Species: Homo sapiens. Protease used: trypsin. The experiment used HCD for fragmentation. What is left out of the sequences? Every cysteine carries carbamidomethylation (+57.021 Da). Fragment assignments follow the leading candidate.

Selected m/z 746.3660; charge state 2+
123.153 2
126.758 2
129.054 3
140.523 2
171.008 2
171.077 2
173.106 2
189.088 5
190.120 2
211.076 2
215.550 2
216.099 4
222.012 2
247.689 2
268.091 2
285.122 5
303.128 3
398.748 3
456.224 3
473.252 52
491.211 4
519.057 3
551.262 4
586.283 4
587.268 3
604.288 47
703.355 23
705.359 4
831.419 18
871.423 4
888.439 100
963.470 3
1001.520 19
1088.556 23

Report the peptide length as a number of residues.
Residues: 14.

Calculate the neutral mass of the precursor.
It is 1490.717 Da, since (m/z − 1.00728) × 2 gives that value.

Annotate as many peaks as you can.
{"171.077": "b2-H2O", "189.088": "b2", "216.099": "int. SQ", "285.122": "int. SSQ-H2O", "303.128": "int. SSQ", "456.224": "y4-NH3", "473.252": "y4", "491.211": "b5", "586.283": "b6-H2O", "587.268": "b6-NH3", "604.288": "b6", "703.355": "y6", "831.419": "y7", "871.423": "b9-NH3", "888.439": "b9", "1001.520": "y9", "1088.556": "y10"}

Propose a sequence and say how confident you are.
TSSQSIGQVMPNSR
Conf.: 99%
Other possibilities: none found

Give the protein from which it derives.
Cyclin-dependent kinase-like 3 (CDKL3, Q8IVW4), residues 465 to 478.

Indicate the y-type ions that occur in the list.
y4, y6, y7, y9 and y10.

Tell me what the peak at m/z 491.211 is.
The signal at m/z 491.211 corresponds to b5, namely the first 5 residues (TSSQS), charge 1+.

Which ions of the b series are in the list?
b2, b5, b6 and b9.